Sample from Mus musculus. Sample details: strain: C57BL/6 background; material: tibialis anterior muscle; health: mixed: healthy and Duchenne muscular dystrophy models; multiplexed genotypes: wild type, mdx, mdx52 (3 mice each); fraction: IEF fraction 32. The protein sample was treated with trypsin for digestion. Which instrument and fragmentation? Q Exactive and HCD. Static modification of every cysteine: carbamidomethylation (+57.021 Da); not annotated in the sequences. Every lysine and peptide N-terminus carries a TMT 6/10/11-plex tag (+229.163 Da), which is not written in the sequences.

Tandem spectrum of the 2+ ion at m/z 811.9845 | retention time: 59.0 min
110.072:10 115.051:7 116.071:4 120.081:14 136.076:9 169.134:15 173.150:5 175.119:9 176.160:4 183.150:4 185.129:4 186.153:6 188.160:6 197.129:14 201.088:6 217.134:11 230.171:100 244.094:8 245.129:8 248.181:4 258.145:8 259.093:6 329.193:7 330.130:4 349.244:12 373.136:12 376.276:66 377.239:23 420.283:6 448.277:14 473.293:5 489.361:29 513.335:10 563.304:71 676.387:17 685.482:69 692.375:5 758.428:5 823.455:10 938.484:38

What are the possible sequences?
FADLFDPVIK (99%)

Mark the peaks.
120.081,Imm-F
169.134,int PV-CO
197.129,int PV
230.171,whole tag
349.244,a1
376.276,y1
377.239,b1
420.283,a2
448.277,b2
489.361,y2
563.304,b3
676.387,b4
685.482,y4
823.455,b5
938.484,b6

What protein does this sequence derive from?
Creatine kinase S-type, mitochondrial (Ckmt2, Q6P8J7), residues 119 to 128.

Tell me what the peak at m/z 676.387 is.
The peak at m/z 676.387 is the ion b4, which here means the first 4 residues (FADL), charge 1+.

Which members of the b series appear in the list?
b1, b2, b3, b4, b5 and b6.

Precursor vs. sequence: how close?
Calculated m/z 811.9815 implies an error of +3.6 ppm.